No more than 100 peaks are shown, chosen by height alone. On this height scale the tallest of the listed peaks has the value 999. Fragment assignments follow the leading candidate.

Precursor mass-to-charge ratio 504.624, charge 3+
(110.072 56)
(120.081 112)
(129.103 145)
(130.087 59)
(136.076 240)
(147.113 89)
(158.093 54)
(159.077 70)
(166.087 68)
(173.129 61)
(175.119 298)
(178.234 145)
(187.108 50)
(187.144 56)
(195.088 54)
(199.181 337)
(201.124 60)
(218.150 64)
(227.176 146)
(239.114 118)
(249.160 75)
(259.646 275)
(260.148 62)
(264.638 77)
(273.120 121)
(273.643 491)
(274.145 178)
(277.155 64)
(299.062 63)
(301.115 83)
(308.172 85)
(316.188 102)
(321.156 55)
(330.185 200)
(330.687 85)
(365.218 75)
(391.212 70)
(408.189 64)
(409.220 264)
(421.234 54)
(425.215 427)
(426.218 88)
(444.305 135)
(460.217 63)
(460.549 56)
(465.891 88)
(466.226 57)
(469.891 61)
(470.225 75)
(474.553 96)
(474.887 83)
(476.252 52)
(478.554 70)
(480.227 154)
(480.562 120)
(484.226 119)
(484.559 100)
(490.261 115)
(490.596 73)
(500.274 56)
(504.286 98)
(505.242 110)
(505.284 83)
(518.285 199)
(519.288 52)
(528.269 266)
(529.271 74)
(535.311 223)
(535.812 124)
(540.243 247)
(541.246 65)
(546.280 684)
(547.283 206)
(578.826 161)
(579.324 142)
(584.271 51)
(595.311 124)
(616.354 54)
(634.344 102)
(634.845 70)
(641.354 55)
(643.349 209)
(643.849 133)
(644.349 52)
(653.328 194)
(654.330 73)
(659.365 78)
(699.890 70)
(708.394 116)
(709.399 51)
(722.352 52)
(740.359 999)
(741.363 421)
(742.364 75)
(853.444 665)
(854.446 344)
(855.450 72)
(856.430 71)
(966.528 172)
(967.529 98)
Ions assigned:
ion	m/z
a2	199.181
y1	175.119
y10 2+	535.311
y12 2+	643.349
y11 2+	578.826
b2	227.176
y11 2+ iso1	579.324
y3	444.305
y12 2+ iso1	643.849
y10 2+ iso1	535.812
y12-H2O 2+	634.344
y12-H2O 2+ iso1	634.845
y13 2+	699.890
y1-NH3	158.093
y5	616.354
y12 2+ iso2	644.349
Proposed peptide: LLESPATALGDIRR
Probability: 99%
PTMs: none | Calculated mass: 1510.8467 Da | Bonds covered: 7 of 13 | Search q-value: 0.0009 | Protein match: Cartilage intermediate layer protein 2 (CILP2, Q8IUL8) | Taxon: Homo sapiens | Residues whose order the peaks leave open: P5-L9, G10-D11, I12-R13
Probably mixed in: HTLGHLLSLDSYR, charge 3, m/z 504.60; its peaks: b2 239.114, b4 409.220, y3 425.215, y4 540.243, b5 546.280, y5 653.328, b6 659.365, y6 740.359, y7 853.444, y8 966.528

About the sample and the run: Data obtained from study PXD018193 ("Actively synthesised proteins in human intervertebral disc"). Sampled organism(s): Homo sapiens. The study examines newly synthesised proteins in human intervertebral disc tissue to compare young (scoliosis surgery) and aged degenerated discs. Nucleus pulposus and annulus fibrosus explants were cultured ex vivo with heavy arginine and lysine so that only newly made proteins carry the label. Experimental condition: material: nucleus pulposus; clinical group: adolescent idiopathic scoliosis (young, non-degenerated); treatment: ex vivo explant culture with heavy arginine and lysine in hypoxia (1% oxygen); time: 7 days; medium: arginine- and lysine-free alpha-MEM with 10% dialysed FBS, Arg6 and Lys4. Cleaved with trypsin. Fragmentation: HCD; instrument: Orbitrap Fusion Lumos.